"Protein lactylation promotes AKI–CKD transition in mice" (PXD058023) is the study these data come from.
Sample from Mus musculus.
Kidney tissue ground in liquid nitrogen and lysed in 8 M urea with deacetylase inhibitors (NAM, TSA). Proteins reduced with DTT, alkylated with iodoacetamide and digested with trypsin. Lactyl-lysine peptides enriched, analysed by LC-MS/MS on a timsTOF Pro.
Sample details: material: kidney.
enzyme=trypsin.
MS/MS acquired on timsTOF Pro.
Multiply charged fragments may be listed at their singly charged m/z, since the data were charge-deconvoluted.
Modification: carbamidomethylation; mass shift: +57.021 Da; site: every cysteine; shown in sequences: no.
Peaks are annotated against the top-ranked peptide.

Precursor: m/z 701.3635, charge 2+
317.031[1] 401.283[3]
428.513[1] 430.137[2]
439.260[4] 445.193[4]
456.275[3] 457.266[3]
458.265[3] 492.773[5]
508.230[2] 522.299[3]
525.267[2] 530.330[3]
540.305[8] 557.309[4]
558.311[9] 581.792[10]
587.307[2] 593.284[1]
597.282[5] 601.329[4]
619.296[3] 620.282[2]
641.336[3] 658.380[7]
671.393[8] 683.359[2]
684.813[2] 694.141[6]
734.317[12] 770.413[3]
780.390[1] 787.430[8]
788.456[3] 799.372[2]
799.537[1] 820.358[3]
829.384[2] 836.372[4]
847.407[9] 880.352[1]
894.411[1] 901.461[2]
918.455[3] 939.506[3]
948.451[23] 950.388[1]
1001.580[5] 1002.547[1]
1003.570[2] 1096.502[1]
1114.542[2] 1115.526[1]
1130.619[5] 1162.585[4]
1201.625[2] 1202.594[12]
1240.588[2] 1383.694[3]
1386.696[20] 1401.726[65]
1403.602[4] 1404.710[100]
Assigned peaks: y3 +LLR = 401.283; y4 +E = 530.330; y5 +Q = 658.380; y6 +E = 787.430; y7 +K(hib) = 1001.580; y8 +E = 1130.619; y9 +A = 1201.625; y9^2+ = 601.329; b9 = 1114.542; y6-NH3 = 770.413; y7-NH3^2+ = 492.773; b5-H2O = 597.282; b9-H2O = 1096.502; p = 1401.726
First choice: EAAEK(hib)EQELLR [30%]
Observed mass: 1400.712 Da